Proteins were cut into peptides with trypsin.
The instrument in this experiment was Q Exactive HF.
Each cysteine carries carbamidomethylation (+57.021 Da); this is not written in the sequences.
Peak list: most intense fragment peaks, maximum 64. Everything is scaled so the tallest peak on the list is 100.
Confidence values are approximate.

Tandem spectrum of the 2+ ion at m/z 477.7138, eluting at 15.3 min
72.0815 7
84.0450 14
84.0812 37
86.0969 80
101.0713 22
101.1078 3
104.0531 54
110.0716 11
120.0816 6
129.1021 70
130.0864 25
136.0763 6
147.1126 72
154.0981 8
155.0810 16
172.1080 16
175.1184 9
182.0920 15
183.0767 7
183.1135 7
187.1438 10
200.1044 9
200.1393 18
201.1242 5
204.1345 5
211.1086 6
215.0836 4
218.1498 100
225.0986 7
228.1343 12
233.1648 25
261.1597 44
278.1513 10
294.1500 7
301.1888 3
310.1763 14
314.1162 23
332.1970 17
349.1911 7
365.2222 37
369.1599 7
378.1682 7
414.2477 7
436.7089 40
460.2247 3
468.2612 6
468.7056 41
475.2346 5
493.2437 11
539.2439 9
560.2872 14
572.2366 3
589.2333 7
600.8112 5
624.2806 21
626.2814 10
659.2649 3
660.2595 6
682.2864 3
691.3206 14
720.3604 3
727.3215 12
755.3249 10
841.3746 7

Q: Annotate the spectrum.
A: 84.05 is Q-NH3 immonium, 84.08 is K-NH3 immonium, 101.07 is a1, 101.11 is K immonium, 104.05 is M immonium, 129.10 is y1-H2O, 130.09 is y1-NH3, 147.11 is y1, 172.11 is a2, 182.09 is b2-H2O, 183.08 is b2-NH3, 200.10 is b2, 278.15 is y2, 314.12 is b3-NH3, 349.19 is y3, 378.17 is y6++, 460.22 is y4-NH3, 468.71 is precursor-H2O++, 560.29 is y5-CH4SO, 624.28 is y5, 659.26 is b6-H2O, 660.26 is b6-NH3, 755.32 is y6

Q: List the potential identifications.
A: QAMM[+15.9949]QAMK
Estimated probability: 0.95

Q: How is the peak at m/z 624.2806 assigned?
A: Ion: y5. m/z: 624.2806. Corresponds to the last 5 residues (MQAMK), charge 1+.

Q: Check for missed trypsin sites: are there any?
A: Missed cleavages: none.

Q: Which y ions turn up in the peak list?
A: y1, y2, y3, y5 and y6.